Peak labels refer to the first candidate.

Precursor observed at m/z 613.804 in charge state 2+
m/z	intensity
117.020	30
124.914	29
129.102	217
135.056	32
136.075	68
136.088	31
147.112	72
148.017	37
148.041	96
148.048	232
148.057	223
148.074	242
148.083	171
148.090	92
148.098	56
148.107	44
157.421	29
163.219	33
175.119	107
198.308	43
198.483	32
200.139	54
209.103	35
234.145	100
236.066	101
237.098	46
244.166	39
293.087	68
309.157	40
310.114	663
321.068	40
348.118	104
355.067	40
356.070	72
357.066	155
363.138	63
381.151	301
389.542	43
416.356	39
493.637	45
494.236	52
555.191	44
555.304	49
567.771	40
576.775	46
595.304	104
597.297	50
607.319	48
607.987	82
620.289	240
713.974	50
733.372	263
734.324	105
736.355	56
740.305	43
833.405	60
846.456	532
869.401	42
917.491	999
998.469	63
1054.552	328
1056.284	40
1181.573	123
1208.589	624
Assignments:
129.102 y1-H2O
147.112 y1
209.103 HA internal
234.145 y2
310.114 b2
363.138 b3-H2O
381.151 b3
494.236 b4
607.319 b5
620.289 y5
733.372 y6
736.355 b6
846.456 y7
917.491 y8
1054.552 y9
Proposed peptides: {"D[Carbamidomethyl]HALLEEQSK": "unlikely, 35%", "[Carbamidomethyl]-DHALLEEQSK": "unlikely, 30%", "DH[Carbamidomethyl]ALLEEQSK": "unlikely, 25%"}
The doubt is over which residue is modified.
Organism: Homo sapiens

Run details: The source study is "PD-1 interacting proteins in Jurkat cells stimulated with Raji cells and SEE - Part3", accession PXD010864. Sample source (organism): Homo sapiens. Jurkat-Raji cell pellets lysed in n-dodecyl-beta-maltoside buffer; PD-1-OST complexes purified on Strep-Tactin Sepharose and eluted with D-biotin; trypsin digestion; Orbitrap Fusion Lumos DDA with HCD for spectral library, quantification by SWATH-MS. The sample: strain: Jurkat T cells with Raji B cells; material: cell lysate; extract: Strep-Tactin affinity purification of PD-1 complexes. Protein digestion was performed with trypsin. Run on Orbitrap Fusion Lumos. The software merged each recognised isotope cluster into one peak at charge 1.